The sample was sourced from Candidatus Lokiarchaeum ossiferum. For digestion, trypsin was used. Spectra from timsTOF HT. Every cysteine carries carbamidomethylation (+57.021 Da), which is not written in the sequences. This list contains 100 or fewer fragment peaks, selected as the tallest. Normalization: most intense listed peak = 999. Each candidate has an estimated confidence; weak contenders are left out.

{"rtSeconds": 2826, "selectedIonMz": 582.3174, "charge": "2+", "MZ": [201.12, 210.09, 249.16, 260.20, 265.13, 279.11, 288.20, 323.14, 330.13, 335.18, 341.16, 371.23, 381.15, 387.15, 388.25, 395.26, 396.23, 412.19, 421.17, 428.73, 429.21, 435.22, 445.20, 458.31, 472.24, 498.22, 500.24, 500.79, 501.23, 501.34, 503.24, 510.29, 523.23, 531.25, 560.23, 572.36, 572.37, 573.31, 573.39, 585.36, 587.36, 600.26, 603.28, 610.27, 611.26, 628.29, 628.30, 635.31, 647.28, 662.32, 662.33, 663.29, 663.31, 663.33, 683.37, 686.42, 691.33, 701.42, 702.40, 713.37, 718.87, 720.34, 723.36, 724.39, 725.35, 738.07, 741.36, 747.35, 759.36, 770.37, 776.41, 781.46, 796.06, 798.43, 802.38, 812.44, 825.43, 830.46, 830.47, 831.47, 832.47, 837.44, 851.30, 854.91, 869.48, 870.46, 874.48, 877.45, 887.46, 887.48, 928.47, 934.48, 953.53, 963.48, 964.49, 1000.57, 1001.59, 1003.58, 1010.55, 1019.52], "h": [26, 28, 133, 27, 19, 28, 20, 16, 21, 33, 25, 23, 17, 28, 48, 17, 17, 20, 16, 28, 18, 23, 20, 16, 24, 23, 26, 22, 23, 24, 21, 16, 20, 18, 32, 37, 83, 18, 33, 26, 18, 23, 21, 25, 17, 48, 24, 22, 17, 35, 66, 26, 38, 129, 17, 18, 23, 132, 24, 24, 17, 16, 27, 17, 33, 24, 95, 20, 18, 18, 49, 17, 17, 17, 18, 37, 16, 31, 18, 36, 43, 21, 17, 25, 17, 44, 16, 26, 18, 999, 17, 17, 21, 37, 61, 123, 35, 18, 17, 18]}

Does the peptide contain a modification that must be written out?
Negative.

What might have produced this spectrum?
YIGEEALQLK
Reliability: 99%

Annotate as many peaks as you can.
ion	m/z
y2	260.20
y3	388.25
y4	501.34
y5	572.37
y6	701.42
y7	830.46
y8	887.48
y9	1000.57
y9^2+	500.79
b6	663.29
y3-NH3	371.23
y7-H2O	812.44
y8-H2O	869.48
y8-NH3	870.46
b4-H2O	445.20
a2	249.16
a6	635.31
parent-H2O^2+	573.31

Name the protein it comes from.
Actin, cytoplasmic 2 (NEF87_003313, A0ABY6HUK8), residues 56 to 65.

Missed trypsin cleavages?
No site was missed.

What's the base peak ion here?
It is y8 at m/z 887.48: the last 8 residues (GEEALQLK), charge 1+.